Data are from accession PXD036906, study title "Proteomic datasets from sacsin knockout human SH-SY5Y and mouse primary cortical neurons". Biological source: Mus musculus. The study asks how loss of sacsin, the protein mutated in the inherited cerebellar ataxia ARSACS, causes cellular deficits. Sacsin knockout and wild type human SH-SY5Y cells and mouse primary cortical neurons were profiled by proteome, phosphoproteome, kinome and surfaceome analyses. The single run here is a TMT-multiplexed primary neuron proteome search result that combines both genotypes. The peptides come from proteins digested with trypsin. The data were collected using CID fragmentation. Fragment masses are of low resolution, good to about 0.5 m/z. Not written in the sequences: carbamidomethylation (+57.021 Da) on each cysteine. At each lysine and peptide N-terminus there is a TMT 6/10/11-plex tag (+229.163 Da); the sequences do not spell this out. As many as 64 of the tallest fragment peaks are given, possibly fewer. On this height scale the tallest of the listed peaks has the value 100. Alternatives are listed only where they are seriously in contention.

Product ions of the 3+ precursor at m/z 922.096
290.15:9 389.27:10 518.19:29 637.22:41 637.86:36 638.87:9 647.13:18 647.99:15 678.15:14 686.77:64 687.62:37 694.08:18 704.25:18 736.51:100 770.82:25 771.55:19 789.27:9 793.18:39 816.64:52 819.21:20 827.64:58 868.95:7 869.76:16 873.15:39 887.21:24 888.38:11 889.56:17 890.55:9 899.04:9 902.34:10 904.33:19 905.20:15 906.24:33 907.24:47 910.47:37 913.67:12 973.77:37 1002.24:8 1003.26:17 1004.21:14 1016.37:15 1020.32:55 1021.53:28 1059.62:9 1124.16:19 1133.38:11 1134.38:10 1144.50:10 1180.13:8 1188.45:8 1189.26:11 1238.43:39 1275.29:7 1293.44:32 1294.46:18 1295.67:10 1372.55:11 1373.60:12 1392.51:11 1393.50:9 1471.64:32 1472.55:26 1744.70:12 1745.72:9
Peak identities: y2 +DR = 290.15; y3 +V = 389.27; y4 +E = 518.19; y6 +GE = 704.25; y7 +D = 819.21; y8 +S = 906.24; y9 +N = 1020.32; y10 +I = 1133.38; y11 +C = 1293.44; y12 +V = 1392.51; b6 = 789.27; b8 +QV = 1016.37; b9 +Q = 1144.50; b10^2+ +E = 637.22; b11 +V = 1372.55; b11^2+ = 686.77; b12 +V = 1471.64; b12^2+ = 736.51; b13^2+ +C = 816.64; b14 +I = 1744.70; b14^2+ = 873.15; b16^2+ +NS = 973.77; b18^2+ +DG = 1059.62; b19^2+ +E = 1124.16; b20^2+ +E = 1188.45; b21^2+ +V = 1238.43; y9-H2O = 1002.24; y9-NH3 = 1003.26; y11-H2O = 1275.29; y5 or y11^2+ = 647.13; y10 iso1 = 1134.38; y11 iso1 = 1294.46; y12 iso1 = 1393.50; b12 iso1 = 1472.55; b14 iso1 = 1745.72
Likeliest peptide: SCGPGTQVQEVVCINSDGEEVDR (99%)
Modified residues: only the fixed ones | Formula: C108[13C]4H183N32[15N]O44S2 | Calculated mass: 2763.2643 Da | Intensity explained: 59% | Organism: Mus musculus | Order not shown by the fragments: S1-T6, Q7-V8, D22-R23